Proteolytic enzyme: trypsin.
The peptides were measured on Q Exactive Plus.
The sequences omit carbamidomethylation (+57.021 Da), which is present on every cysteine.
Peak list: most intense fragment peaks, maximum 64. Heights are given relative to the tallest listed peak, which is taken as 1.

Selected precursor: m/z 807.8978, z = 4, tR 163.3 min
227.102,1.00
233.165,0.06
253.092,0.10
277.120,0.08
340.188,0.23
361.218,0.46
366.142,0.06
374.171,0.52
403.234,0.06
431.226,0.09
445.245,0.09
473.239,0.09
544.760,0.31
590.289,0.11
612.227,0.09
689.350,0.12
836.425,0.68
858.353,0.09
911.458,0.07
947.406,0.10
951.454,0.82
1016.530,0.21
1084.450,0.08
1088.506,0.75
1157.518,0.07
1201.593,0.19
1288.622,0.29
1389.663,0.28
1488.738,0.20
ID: IPEFVTDEEHPIGYIVTSIHDFVNDSVR
Certainty: probable, 90%
Other contenders: none close
Mods: none
Theoretical neutral mass: 3227.5775 Da
Error: -4.8 ppm
Matched intensity: 90%
Cleavages seen: 13 of 27
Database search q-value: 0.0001
Protein: Sec61-gamma subunit of protein translocation complex, putative (PBANKA_0306900, A0A509AC81)
Protein positions: 7-34
Taxon: Plasmodium berghei
Precursor neutral mass: 3227.562 Da
Identified fragments:
227.102 → internal PE
253.092 → internal HD
277.120 → internal EF
340.188 → b3
361.218 → y3
374.171 → internal PEF
431.226 → internal PIGY
473.239 → internal PEFV
544.760 → y9^2+
590.289 → y5
689.350 → y6
836.425 → y7
911.458 → y16^2+
951.454 → y8
1016.530 → y18^2+
1088.506 → y9
1201.593 → y10
1288.622 → y11
1389.663 → y12
1488.738 → y13